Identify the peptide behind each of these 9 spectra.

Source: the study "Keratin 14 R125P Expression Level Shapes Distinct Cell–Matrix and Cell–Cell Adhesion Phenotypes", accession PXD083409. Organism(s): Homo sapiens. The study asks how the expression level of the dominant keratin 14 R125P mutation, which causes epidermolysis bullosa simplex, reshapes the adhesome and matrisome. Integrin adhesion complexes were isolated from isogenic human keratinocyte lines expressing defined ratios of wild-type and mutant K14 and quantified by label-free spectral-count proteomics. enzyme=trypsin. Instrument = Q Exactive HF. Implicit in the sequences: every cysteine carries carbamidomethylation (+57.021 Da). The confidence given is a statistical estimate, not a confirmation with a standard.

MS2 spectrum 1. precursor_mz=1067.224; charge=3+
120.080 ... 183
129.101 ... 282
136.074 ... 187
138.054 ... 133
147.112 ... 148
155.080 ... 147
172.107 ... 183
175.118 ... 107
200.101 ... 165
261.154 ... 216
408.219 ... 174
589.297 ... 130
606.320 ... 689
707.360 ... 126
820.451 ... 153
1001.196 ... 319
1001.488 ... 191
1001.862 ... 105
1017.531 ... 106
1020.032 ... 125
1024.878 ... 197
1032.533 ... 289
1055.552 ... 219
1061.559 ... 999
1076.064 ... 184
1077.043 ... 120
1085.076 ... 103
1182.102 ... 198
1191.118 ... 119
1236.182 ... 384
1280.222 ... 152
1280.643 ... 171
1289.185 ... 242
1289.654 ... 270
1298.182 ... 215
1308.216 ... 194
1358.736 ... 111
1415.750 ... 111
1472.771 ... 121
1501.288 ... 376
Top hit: QAGGGGGTGSPKLVALRLEMSSLPDLTPTFNK
Certainty: 90%
Calculated mass: 3198.6707 Da; From protein: Laminin subunit beta-3 (LAMB3, Q13751)
Explained peaks: 1061.559 [precursor-NH3³⁺], 606.320 [y5], 1032.533 [y9], 129.101 [y1-H2O], 261.154 [y2], 1182.102 [b25-NH3²⁺], 1076.064 [b23-NH3²⁺], 120.080 [F immonium], 172.107 [a2], 408.219 [y3], 200.101 [b2], 820.451 [y7], 147.112 [y1], 589.297 [y5-NH3], 707.360 [y6]

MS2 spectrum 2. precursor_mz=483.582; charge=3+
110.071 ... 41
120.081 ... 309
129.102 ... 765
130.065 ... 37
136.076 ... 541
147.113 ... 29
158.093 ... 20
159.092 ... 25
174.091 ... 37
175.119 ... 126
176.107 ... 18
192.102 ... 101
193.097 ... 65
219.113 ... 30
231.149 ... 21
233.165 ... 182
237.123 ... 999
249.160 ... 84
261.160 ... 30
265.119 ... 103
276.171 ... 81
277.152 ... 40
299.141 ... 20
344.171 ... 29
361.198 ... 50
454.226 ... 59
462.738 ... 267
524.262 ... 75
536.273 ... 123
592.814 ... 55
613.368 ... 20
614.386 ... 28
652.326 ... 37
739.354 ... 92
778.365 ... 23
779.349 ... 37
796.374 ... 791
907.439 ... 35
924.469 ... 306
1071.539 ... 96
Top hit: TYLFKGSQYWR
Certainty: 99%
Calculated mass: 1447.7248 Da; From protein: Vitronectin (VTN, P04004)
Explained peaks: 237.123 [a2], 796.374 [y6], 136.076 [Y immonium], 120.081 [F immonium], 924.469 [y7], 462.738 [y7²⁺], 233.165 [internal LF-CO], 175.119 [y1], 536.273 [y8²⁺], 265.119 [b2], 1071.539 [y8], 739.354 [y5], 249.160 [internal YL-CO], 276.171 [internal FK], 524.262 [y3], 454.226 [y7-NH3²⁺], 592.814 [y9²⁺], 361.198 [y2], 277.152 [internal YL], 652.326 [y4], 779.349 [y6-NH3], 907.439 [y7-NH3], 261.160 [internal LF], 344.171 [y2-NH3], 159.092 [W immonium], 778.365 [y6-H2O], 158.093 [y1-NH3]

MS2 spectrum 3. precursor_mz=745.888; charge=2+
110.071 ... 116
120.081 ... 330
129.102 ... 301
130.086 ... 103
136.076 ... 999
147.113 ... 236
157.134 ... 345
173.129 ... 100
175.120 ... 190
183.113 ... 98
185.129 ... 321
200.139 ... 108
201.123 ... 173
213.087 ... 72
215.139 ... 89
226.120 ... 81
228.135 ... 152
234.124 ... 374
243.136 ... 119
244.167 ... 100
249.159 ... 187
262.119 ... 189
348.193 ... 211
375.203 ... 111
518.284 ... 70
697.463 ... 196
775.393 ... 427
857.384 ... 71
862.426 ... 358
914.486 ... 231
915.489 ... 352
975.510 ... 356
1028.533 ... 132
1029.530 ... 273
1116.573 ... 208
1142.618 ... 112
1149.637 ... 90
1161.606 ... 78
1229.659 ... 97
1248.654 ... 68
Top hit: NFLGSCDPQVILK
Certainty: 90%
Lower-ranked matches: LSESVLSPPCFVR - 5%
Calculated mass: 1489.7599 Da; From protein: Kinetochore-associated protein 1 (KNTC1, P50748)
Explained peaks, taking the likeliest candidate: 234.124 [a2], 120.081 [F immonium], 129.102 [y1-H2O], 147.113 [y1], 1116.573 [y10], 697.463 [y6], 262.119 [b2], 375.203 [b3], 130.086 [y1-NH3], 1229.659 [y11]

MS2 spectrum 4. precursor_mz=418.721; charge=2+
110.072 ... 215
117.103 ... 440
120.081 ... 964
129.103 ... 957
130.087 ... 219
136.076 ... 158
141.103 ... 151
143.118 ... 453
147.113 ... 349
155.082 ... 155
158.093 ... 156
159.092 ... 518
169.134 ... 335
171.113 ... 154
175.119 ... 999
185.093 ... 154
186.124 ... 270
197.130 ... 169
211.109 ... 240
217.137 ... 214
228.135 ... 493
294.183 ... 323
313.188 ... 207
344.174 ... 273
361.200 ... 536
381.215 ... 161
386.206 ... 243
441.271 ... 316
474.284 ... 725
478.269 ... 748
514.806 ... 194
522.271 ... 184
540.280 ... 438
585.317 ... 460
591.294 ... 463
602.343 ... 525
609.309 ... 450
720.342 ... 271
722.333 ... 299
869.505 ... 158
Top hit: VQMPSFK
Certainty: 99%
Calculated mass: 835.4262 Da; From protein: Protein AHNAK2 (AHNAK2, Q8IVF2)
Explained peaks: 120.081 [F immonium], 129.103 [y1-H2O], 478.269 [y4], 228.135 [b2], 591.294 [y5-H2O], 609.309 [y5], 147.113 [y1], 294.183 [y2], 720.342 [y6-NH3], 211.109 [b2-NH3], 130.087 [y1-NH3], 381.215 [y3]

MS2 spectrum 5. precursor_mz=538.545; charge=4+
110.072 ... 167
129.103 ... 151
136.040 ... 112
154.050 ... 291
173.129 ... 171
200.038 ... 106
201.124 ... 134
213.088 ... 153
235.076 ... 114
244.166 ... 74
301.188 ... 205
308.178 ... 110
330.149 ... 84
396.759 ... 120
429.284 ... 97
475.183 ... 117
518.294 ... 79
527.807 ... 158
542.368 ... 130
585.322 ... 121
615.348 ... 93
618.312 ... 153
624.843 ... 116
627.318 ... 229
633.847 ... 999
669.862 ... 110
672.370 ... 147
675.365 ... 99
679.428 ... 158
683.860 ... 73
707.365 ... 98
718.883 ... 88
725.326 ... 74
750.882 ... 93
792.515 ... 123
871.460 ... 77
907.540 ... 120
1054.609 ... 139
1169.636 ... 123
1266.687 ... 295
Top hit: RQVSASELHTSGILGPETLR
Certainty: 90%
Calculated mass: 2150.1444 Da; From protein: Epiplakin (EPPK1, P58107)
Explained peaks: 627.318 [b12²⁺], 110.072 [H immonium], 618.312 [b12-H2O²⁺], 672.370 [y6], 308.178 [y5²⁺], 615.348 [y5], 518.294 [y4], 871.460 [b8], 683.860 [b13²⁺]

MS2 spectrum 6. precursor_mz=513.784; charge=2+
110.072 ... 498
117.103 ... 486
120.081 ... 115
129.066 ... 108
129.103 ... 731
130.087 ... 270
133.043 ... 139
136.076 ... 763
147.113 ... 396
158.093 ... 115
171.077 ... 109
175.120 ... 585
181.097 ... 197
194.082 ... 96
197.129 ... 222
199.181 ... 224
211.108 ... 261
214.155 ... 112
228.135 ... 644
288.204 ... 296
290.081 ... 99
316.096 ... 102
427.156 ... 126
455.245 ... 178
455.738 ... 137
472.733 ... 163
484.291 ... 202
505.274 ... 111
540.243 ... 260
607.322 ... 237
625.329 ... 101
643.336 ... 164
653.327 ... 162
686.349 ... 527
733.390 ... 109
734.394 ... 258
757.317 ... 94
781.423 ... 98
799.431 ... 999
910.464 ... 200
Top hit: VQISDSHLK
Certainty: 99%
Calculated mass: 1025.5506 Da; From protein: Protein FAM83A (FAM83A, Q86UY5)
Explained peaks: 799.431 [y7], 129.103 [y1-H2O], 228.135 [b2], 686.349 [y6], 110.072 [H immonium], 147.113 [y1], 130.087 [y1-NH3], 211.108 [b2-NH3], 484.291 [y4], 910.464 [y8-NH3], 455.245 [y8-H2O²⁺], 455.738 [y8-NH3²⁺], 427.156 [internal SDSH], 505.274 [precursor-NH3²⁺], 781.423 [y7-H2O]

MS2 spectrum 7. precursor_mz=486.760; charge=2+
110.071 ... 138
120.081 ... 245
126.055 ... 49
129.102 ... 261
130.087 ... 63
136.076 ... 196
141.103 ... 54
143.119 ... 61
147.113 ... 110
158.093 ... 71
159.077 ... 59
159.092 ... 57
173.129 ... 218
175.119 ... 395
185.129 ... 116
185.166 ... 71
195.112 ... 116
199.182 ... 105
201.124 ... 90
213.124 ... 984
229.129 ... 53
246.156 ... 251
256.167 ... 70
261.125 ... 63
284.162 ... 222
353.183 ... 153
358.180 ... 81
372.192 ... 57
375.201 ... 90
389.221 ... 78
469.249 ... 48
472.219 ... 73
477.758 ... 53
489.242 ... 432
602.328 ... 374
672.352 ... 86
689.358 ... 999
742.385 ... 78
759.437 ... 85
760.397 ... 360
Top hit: (ac)-VAAAAATEAR
Certainty: 99%
Calculated mass: 971.5036 Da; From protein: Attractin (ATRN, O75882)
Explained peaks: 689.358 [y7], 213.124 [b2], 175.119 [y1], 760.397 [y8], 246.156 [y2], 284.162 [b3], 185.129 [a2], 195.112 [b2-H2O], 375.201 [y3], 742.385 [y8-H2O], 158.093 [y1-NH3], 256.167 [a3], 372.192 [y8-NH3²⁺], 229.129 [y2-NH3], 477.758 [precursor-H2O²⁺]

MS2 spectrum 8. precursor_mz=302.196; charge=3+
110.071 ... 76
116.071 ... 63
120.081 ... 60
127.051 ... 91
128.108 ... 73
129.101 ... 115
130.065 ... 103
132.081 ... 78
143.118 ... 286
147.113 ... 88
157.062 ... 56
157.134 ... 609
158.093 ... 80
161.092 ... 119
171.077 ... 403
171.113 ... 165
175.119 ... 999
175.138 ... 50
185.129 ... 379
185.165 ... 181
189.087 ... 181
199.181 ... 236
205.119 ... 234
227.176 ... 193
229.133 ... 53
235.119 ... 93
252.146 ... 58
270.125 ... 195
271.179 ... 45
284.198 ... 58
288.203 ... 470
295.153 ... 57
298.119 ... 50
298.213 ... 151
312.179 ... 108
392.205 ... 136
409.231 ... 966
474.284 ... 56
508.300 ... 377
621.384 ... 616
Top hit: VAILVPHR
Certainty: 99%
Calculated mass: 903.5654 Da; From protein: Beta-1,4-galactosyltransferase 4 (B4GALT4, O60513)
Explained peaks: 175.119 [y1], 409.231 [y3], 621.384 [y5], 157.134 [internal AI-CO], 185.129 [internal AI], 508.300 [y4], 143.118 [a2], 199.181 [internal IL-CO], 205.119 [y3²⁺], 227.176 [internal IL], 171.113 [b2], 298.213 [internal AIL], 392.205 [y3-NH3], 312.179 [y2], 235.119 [internal PH], 158.093 [y1-NH3], 110.071 [H immonium], 284.198 [b3], 295.153 [y2-NH3]

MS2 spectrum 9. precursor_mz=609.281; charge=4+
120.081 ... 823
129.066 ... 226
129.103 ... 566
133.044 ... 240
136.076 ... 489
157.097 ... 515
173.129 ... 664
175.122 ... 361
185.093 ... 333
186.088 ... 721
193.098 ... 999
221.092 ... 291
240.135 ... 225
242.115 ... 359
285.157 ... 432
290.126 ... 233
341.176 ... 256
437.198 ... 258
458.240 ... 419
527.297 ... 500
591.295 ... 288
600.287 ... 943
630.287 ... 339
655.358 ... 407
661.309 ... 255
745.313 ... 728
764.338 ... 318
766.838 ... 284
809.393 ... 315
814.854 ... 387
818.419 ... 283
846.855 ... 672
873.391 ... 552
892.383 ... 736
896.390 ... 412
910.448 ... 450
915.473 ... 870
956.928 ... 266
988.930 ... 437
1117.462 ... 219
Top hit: VGTTVGQVCATDKDEPDTM(ox)HTR
Certainty: 90%
Calculated mass: 2433.0900 Da; From protein: Desmocollin-2 (DSC2, Q02487)
Explained peaks: 846.855 [y14²⁺], 129.103 [a2], 873.391 [y7], 157.097 [b2], 988.930 [y17²⁺], 285.157 [internal VGQ], 896.390 [y15²⁺], 814.854 [y14-CH4SO²⁺], 175.122 [y1], 809.393 [y7-CH4SO], 766.838 [y13²⁺], 956.928 [y17-CH4SO²⁺], 437.198 [y7²⁺], 661.309 [y5], 133.044 [C(cam) immonium], 240.135 [b3-H2O], 1117.462 [y9]